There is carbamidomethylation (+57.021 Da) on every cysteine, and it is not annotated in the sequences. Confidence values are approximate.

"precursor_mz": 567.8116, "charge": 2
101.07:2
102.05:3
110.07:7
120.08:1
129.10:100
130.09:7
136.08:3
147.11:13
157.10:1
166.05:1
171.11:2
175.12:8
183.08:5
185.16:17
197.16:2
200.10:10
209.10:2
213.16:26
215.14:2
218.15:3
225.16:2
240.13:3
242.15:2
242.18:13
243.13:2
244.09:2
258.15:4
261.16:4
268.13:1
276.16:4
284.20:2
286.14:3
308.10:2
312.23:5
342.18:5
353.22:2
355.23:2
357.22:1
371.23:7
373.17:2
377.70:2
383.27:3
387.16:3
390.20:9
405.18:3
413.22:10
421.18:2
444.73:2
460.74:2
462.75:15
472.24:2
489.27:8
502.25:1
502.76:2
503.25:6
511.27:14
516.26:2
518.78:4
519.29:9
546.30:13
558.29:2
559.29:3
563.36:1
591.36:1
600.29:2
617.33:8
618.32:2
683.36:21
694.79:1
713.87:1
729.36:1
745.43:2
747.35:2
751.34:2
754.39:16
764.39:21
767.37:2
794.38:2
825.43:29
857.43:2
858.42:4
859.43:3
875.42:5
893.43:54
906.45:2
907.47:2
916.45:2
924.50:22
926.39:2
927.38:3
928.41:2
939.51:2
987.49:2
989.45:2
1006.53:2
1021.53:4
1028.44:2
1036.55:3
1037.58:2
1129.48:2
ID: LKEFQVNEK, high
Molecular formula: C51H83N13O16; Calculated mass: 1133.6081 Da; Share of listed intensity explained: 46%; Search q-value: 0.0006; Stretches of unproven order: N7-E8
Matched peaks: 101.07 (imm(Q)), 102.05 (imm(E)), 120.08 (imm(F)), 129.10 (y1-H2O), 130.09 (y1-NH3), 147.11 (y1), 225.16 (b2-NH3), 242.18 (b2), 258.15 (y2-H2O), 353.22 (b3-H2O), 371.23 (b3), 373.17 (y3-NH3), 387.16 (EFQ-H2O internal), 390.20 (y3), 405.18 (EFQ internal), 472.24 (y4-NH3), 489.27 (y4), 502.76 (y8-NH3++), 511.27 (y8++), 559.29 (parent-NH3++), 600.29 (y5-NH3), 617.33 (y5), 745.43 (b6), 764.39 (y6), 875.42 (y7-H2O), 893.43 (y7), 1021.53 (y8)

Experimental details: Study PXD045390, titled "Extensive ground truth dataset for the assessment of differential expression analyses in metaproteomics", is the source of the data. Protease used: trypsin. The mass spectrometer used was Orbitrap Exploris 480, with HCD as the fragmentation method.